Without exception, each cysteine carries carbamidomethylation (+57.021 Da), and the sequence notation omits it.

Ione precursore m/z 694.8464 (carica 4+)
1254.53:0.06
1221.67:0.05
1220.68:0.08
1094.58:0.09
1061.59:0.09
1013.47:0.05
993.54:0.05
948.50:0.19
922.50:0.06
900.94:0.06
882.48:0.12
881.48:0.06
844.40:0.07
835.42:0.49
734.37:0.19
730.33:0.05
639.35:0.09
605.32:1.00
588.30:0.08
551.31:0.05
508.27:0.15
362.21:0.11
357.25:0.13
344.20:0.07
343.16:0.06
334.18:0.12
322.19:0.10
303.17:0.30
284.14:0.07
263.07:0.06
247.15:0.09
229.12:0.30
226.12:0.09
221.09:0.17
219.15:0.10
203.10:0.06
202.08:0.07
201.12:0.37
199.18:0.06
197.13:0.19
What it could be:
#1 VENSSSDKEYDKGYLLLTEPWFR 90%
Formula: C126H186N30O41 | Calculated mass: 2775.3392 Da | Precursor mass error: +6.2 ppm | Intensity explained: 67% | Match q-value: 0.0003 | Observed mass: 2775.356 Da | Order not shown by the fragments: V1-E2, S4-D11, K12-L15, F22-R23
Interpreted peaks: 322.19 = y2 +FR | 508.27 = y3 +W | 605.32 = y4 +P | 303.17 = y4^2 | 734.37 = y5 +E | 835.42 = y6 +T | 948.50 = y7 +L | 1061.59 = y8 +L | 229.12 = b2 +VE | 343.16 = b3 +N | 1254.53 = b11 | 588.30 = y4-NH3 | 201.12 = a2 | 202.08 = int(NS) | 221.09 = int(GY) | 284.14 = int(PW) | 334.18 = int(GYL)

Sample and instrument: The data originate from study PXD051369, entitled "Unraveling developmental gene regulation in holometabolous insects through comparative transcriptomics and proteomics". Source species: Bombyx mori. The sample: material: whole animal; time: egg, freshly laid (white); stage: egg. enzyme=trypsin. Peptides were fragmented with HCD and the spectra were recorded on Orbitrap Exploris 480.